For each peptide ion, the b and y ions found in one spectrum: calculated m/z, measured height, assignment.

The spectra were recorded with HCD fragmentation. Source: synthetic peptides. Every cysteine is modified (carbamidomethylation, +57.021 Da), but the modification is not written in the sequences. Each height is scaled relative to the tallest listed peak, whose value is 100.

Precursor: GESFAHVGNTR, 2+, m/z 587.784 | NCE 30
```text
175.119 | 7 "y1"
187.071 | 25 "b2"
274.103 | 26 "b3"
276.167 | 4 "y2"
342.183 | 53 "y6^2"
377.701 | 27 "y7^2"
390.210 | 5 "y3"
393.182 | 6 "b8^2"
421.172 | 3 "b4"
447.231 | 87 "y4"
451.236 | 28 "y8^2"
492.209 | 5 "b5"
494.752 | 72 "y9^2"
546.299 | 78 "y5"
629.268 | 28 "b6"
683.358 | 100 "y6"
728.336 | 22 "b7"
754.395 | 64 "y7"
785.358 | 2 "b8"
899.401 | 2 "b9"
901.464 | 14 "y8"
988.496 | 20 "y9"
1000.448 | 1 "b10"
```

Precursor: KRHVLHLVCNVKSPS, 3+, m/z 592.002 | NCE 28
```text
106.050 | 14 "y1"
203.103 | 100 "y2"
290.135 | 38 "y3"
386.240 | 24 "b6^2"
418.230 | 6 "y4"
442.783 | 56 "b7^2"
492.317 | 37 "b8^2"
502.266 | 6 "y9^2"
570.795 | 10 "y10^2"
629.354 | 19 "b10^2"
634.415 | 12 "b5"
678.888 | 42 "b11^2"
742.935 | 74 "b12^2"
771.474 | 7 "b6"
786.451 | 79 "b13^2"
791.372 | 19 "y7"
890.440 | 18 "y8"
1003.524 | 6 "y9"
```

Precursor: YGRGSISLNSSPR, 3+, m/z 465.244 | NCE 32
```text
136.589 | 1 "y2^2"
175.119 | 7 "y1"
261.127 | 1 "b5^2"
272.172 | 16 "y2"
280.643 | 1 "y5^2"
359.204 | 17 "y3"
361.185 | 5 "b7^2"
377.193 | 3 "b3"
417.727 | 1 "b8^2"
434.215 | 1 "b4"
446.236 | 51 "y4"
518.265 | 1 "b10^2"
521.247 | 10 "b5"
560.279 | 100 "y5"
615.831 | 2 "y12^2"
634.331 | 19 "b6"
673.363 | 14 "y6"
721.363 | 53 "b7"
760.395 | 8 "y7"
834.447 | 14 "b8"
948.490 | 2 "b9"
```

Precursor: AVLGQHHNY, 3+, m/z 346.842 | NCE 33
```text
171.113 | 57 "b2"
182.081 | 33 "y1"
285.625 | 4 "y4^2"
296.124 | 22 "y2"
378.165 | 26 "y6^2"
433.183 | 100 "y3"
434.707 | 13 "y7^2"
570.242 | 39 "y4"
755.322 | 62 "y6"
868.406 | 6 "y7"
```

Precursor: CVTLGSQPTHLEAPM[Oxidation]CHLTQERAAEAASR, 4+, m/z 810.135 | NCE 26
```text
175.119 | 3 "y1"
260.106 | 50 "b2"
361.154 | 38 "b3"
474.238 | 3 "b4"
615.289 | 7 "y16^3"
618.292 | 4 "b6"
638.969 | 5 "y17^3"
746.350 | 10 "b7"
746.367 | 10 "b14^2"
799.046 | 4 "y21^3"
800.386 | 4 "y14^2"
831.397 | 13 "y22^3"
903.094 | 7 "y24^3"
922.101 | 25 "y25^3"
922.431 | 100 "y16^2"
957.949 | 4 "y17^2"
959.796 | 4 "y26^3"
993.478 | 21 "y27^3"
1022.470 | 5 "y18^2"
1079.012 | 4 "y19^2"
1246.592 | 3 "y22^2"
```

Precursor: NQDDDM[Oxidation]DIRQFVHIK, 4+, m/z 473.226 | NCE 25
```text
147.113 | 23 "y1"
215.136 | 7 "y5^3"
243.109 | 27 "b2"
260.197 | 8 "y2"
347.550 | 92 "y8^3"
385.893 | 8 "y9^3"
386.229 | 6 "y6^2"
397.256 | 20 "y3"
434.904 | 19 "y10^3"
464.280 | 36 "y7^2"
496.324 | 7 "y4"
511.589 | 100 "y12^3"
520.822 | 70 "y8^2"
549.931 | 60 "y13^3"
578.335 | 69 "y9^2"
651.853 | 40 "y10^2"
709.366 | 43 "y11^2"
766.880 | 7 "y12^2"
```

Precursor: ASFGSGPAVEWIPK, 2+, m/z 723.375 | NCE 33
```text
147.113 | 9 "y1"
159.076 | 8 "b2"
244.166 | 100 "y2"
357.250 | 11 "y3"
363.166 | 5 "b4"
450.198 | 1 "b5"
470.269 | 13 "y8^2"
498.779 | 3 "y9^2"
507.220 | 1 "b6"
543.329 | 10 "y4"
644.340 | 1 "y12^2"
672.372 | 18 "y5"
675.310 | 2 "b8"
771.440 | 8 "y6"
774.378 | 1 "b9"
842.477 | 6 "y7"
903.421 | 2 "b10"
939.530 | 24 "y8"
996.551 | 21 "y9"
1083.583 | 12 "y10"
1140.605 | 23 "y11"
1202.584 | 2 "b12"
1287.673 | 3 "y12"
```